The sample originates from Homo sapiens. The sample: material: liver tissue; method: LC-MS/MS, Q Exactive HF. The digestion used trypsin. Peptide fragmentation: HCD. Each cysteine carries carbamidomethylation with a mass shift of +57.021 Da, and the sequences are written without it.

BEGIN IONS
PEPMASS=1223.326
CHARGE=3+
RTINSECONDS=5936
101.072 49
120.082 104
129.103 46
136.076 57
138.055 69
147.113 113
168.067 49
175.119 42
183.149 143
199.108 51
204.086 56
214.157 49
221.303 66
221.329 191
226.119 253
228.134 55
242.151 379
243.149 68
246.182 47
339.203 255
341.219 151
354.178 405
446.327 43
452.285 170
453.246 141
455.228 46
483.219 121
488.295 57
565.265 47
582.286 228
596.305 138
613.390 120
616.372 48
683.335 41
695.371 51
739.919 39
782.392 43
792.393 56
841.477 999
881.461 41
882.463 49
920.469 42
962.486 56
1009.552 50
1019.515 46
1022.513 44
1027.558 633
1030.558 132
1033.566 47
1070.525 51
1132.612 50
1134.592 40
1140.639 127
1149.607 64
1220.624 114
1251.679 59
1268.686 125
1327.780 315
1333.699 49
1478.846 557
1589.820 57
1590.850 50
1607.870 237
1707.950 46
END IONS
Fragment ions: y(1) +K at 147.113, y(2) +V at 246.182, y(5) +QEL at 616.372, y(7) +PQ at 841.477, y(8) +W at 1027.558, y(9) +I at 1140.639, y(10) +Q at 1268.686, y(12) +PI at 1478.846, y(12)^2 at 739.919, y(17)^2 at 1030.558, b(2) +LQ at 242.151, b(3) +V at 341.219, b(4) +F at 488.295, b(14) at 1607.870, y(1)-18 at 129.103, y(8)-18 at 1009.552, y(10)-17 at 1251.679, y(13)-17 at 1590.850, b(8)-17 at 962.486, b(9)-17 at 1019.515, b(10)-17 at 1132.612, b(14)-18 at 1589.820, a(2) at 214.157, int TP at 199.108, int PQ at 226.119, int QV at 228.134, int PIQ at 339.203, int PQQ at 354.178, int PIQI at 452.285, int PQQV at 453.246, int QTPQ at 455.228, int PQQE at 483.219, int PQQVE at 582.286, int PQQEL at 596.305, int PQQELV at 695.371, imm. Q at 101.072, imm. F at 120.082, imm. Y at 136.076
What it could be:
  LQVFLNTYGIQTQTPQQVEPIQIWPQQELVK with an M+1 precursor: 0.90
PTMs: none
Theoretical neutral mass: 3665.9457 Da
Matched intensity: 76%
Bonds covered: 12 of 30
From protein: Phosphorylase b kinase regulatory subunit beta (PHKB, Q93100)
Residues: 506-536
Taxon: Homo sapiens
Observed mass: 3666.956 Da (M+1 peak)
Residues whose order the peaks leave open: L1-Q2, L5-T14, P15-E19, P20-I21, P25-Q26, Q27-L29